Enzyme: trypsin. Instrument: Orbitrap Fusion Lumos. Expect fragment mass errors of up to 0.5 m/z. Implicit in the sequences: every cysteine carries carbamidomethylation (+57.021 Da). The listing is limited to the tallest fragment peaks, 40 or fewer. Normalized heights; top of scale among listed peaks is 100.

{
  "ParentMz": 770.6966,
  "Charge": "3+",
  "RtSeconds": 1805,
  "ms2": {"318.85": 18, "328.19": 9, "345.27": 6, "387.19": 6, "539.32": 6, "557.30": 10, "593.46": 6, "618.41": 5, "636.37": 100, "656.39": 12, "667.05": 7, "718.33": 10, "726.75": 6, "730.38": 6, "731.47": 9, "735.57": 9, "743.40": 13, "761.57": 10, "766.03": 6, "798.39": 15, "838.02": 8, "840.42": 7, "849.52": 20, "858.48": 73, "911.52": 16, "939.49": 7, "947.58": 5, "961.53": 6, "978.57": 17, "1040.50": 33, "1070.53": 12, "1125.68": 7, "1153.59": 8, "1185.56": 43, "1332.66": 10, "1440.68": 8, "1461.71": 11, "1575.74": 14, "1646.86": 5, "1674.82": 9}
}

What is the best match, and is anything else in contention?
DRGIDVSDPDDFENVPGHGIR (99%)

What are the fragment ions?
y6+ at 636.37; b8+ at 858.48; b11+ at 1185.56; y8+ at 849.52; y6++ at 318.85; y9+ at 978.57; b14+ at 1575.74; b7+ at 743.40; b10+ at 1070.53; b6+ at 656.39; b13+ at 1461.71; b5+ at 557.30; b12+ at 1332.66; b13++ at 731.47; b15+ at 1674.82; y3-NH3+ at 328.19; y7+ at 735.57; b15++ at 838.02; b12++ at 667.05; y10+ at 1125.68; b8-H2O+ at 840.42; b11++ at 593.46; y9-NH3+ at 961.53; y3+ at 345.27; y6-H2O+ at 618.41

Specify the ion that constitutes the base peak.
Ion y6+ is the peak at m/z 636.37: the last 6 residues (PGHGIR), charge 1+.

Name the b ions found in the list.
b5, b6, b7, b8, b10, b11, b12, b13, b14 and b15.

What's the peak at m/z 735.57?
The ion observed at m/z 735.57 is y7+. It represents the last 7 residues (VPGHGIR), charge 1+.

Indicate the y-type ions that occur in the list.
y3, y6, y7, y8, y9 and y10.